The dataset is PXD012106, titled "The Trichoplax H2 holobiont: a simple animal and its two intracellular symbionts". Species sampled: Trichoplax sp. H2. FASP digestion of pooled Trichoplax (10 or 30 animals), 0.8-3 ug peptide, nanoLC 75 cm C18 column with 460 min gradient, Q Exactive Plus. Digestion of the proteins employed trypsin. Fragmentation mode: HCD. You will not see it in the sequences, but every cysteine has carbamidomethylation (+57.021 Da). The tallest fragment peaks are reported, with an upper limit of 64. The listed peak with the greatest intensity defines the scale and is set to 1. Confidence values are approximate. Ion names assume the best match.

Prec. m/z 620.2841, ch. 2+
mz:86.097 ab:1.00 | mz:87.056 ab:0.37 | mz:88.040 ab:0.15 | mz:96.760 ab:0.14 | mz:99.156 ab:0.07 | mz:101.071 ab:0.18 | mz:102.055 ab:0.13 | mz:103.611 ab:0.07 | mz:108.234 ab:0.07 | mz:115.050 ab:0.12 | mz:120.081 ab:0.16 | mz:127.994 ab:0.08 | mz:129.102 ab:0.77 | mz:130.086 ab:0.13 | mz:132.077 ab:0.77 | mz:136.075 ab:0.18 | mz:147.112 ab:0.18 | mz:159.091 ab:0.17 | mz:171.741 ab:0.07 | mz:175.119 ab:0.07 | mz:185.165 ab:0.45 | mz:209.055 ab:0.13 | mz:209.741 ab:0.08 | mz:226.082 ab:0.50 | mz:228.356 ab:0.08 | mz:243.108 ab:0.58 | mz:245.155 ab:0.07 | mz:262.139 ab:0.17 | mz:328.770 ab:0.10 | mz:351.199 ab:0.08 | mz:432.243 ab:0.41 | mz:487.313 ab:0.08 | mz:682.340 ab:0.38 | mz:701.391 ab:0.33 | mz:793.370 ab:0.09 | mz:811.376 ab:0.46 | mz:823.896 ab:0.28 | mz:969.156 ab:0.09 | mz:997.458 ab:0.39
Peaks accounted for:
* 147.112 = y1
* 262.139 = y2
* 432.243 = y4
* 682.340 = y6
* 811.376 = y7
* 997.458 = y8
* 243.108 = b2
* 129.102 = y1-18
* 130.086 = y1-17
* 793.370 = y7-18
* 226.082 = b2-17
* 87.056 = a1
* 86.097 = imm. L/I
* 88.040 = imm. D
* 101.071 = imm. Q
* 102.055 = imm. E
* 136.075 = imm. Y
* 159.091 = imm. W
Sequence: NQWESYGLDK [99%]
Molecular formula: C55H78N14O19
Precursor error: -2.5 ppm
Measured neutral mass: 1238.554 Da
Residues the ladder does not order: N1-Q2, S5-Y6, G7-L8